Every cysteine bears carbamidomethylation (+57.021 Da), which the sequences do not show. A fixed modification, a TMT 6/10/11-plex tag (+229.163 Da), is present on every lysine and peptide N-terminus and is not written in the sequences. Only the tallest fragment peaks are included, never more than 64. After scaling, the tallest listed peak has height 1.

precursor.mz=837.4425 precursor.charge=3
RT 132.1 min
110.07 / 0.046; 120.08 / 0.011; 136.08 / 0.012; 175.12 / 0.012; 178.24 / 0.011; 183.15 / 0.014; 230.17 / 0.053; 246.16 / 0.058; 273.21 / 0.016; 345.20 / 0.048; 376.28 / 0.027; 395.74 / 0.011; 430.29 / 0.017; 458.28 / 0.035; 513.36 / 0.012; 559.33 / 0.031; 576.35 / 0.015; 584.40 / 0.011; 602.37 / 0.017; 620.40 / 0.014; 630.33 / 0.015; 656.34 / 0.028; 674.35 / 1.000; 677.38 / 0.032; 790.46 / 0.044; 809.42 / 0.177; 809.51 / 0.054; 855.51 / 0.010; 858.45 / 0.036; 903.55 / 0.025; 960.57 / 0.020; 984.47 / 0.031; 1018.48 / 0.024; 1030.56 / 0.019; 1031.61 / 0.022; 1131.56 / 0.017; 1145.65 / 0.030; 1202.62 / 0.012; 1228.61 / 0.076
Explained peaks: y1 at 175.12, y2 at 246.16, y8 at 858.45, y9 at 1018.48, y10 at 1131.56, y11 at 1228.61, b5 at 677.38, b6 at 790.46, b7 at 903.55, b8 at 960.57, b9 at 1031.61, b10 at 1145.65, a1 at 273.21, Imm-H at 110.07, Imm-F at 120.08, intact tag at 230.17
Ranked matches:
1) AAGFTILGANHPICPVMLGDAR [firm]
Modified residues: only the fixed ones
Theoretical neutral mass: 2509.3137 Da
Matched intensity: 24%
Protein match: Aminotransferase class I/classII large domain-containing protein (GCAT, A0ABI8A3Y7)
Position in protein: 336-357
Organism: Felis catus

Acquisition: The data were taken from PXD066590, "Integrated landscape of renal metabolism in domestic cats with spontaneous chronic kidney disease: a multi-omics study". Sample organism: Felis catus. The digesting enzyme was trypsin. Acquired on Orbitrap Fusion Lumos.